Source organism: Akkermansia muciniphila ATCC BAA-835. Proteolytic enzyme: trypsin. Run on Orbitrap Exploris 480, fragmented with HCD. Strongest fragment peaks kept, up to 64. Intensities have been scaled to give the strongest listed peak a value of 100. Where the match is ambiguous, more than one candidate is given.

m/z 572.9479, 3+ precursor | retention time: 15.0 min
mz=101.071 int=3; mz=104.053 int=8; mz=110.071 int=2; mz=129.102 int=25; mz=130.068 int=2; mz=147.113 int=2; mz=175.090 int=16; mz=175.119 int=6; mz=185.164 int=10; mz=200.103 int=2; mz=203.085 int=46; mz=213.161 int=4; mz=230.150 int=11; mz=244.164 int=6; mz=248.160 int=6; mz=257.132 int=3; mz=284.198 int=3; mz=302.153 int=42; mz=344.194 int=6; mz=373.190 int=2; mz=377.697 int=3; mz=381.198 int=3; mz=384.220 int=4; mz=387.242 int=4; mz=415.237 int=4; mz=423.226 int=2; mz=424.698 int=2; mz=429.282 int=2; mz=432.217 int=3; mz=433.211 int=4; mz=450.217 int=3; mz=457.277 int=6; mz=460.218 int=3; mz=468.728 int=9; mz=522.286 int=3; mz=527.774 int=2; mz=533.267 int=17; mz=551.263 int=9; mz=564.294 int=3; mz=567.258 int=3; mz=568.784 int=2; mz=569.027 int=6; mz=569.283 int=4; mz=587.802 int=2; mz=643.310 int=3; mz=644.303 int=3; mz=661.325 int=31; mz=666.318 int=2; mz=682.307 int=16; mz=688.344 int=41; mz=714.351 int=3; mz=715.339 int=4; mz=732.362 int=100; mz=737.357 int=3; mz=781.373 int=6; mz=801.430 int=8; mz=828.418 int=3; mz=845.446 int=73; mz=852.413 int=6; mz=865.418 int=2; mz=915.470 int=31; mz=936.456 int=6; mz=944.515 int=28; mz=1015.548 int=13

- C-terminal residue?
  K = lysine.

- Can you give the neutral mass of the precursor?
  Taking the proton mass 1.00728 off the m/z and then multiplying by 3 gives 1715.822 Da.

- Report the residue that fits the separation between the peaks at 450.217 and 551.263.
  The match is threonine (T): gap 101.046, residue mass 101.048.

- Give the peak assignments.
  Q immonium at 101.071; M immonium at 104.053; H immonium at 110.071; y1-H2O at 129.102; y1 at 147.113; y2-H2O at 230.150; y2 at 248.160; b8-NH3^2 at 424.698; b8^2 at 433.211; y4 at 450.217; b9-NH3^2 at 460.218; b9^2 at 468.728; y5 at 551.263; b5 at 567.258; b6 at 666.318; y6 at 682.307; b7 at 737.357; y7 at 781.373; y8 at 852.413; b8 at 865.418; b9 at 936.456

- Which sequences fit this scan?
  1. DKGHEVAQAVMTSDTK [99%]
Another precursor seems to contribute: MAVIAQTQER (2+, m/z 573.80): y1 at 175.119; b2 at 203.085; b3 at 302.153; b4 at 415.237; y3 at 432.217; y4 at 533.267; y5 at 661.325; y6 at 732.362; y7 at 845.446; y8 at 944.515; y9 at 1015.548